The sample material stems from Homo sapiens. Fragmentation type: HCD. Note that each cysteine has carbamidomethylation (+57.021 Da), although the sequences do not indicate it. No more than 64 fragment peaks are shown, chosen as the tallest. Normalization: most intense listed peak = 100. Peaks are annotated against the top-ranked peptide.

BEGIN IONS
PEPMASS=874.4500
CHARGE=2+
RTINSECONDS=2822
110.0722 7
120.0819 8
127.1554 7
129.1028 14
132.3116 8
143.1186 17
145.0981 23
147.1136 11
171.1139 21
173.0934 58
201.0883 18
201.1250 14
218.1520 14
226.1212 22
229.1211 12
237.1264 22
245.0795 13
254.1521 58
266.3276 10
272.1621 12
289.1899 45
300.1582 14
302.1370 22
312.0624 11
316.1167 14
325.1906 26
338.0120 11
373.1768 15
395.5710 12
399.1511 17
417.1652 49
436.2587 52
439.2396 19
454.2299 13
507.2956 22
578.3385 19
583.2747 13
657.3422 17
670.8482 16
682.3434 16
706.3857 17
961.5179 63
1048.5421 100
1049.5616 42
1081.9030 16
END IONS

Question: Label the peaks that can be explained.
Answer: 120.0819 imm(F) | 129.1028 y1-H2O | 143.1186 a2 | 145.0981 int TA-CO | 147.1136 y1 | 171.1139 b2 | 173.0934 int TA | 201.0883 int AE | 201.1250 y2-NH3 | 218.1520 y2 | 226.1212 int PAG | 229.1211 int DL | 245.0795 int ED | 254.1521 b3-H2O | 272.1621 b3 | 289.1899 y3 | 302.1370 int TAE | 316.1167 int AED | 325.1906 b4-H2O | 417.1652 int TAED | 436.2587 y4 | 454.2299 b5-H2O | 507.2956 y5 | 578.3385 y6 | 682.3434 b7-H2O | 706.3857 y8 | 961.5179 y11 | 1048.5421 y12

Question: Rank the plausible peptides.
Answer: AVTAEDLSSPAGAAAFAAK
Estimated probability: 99%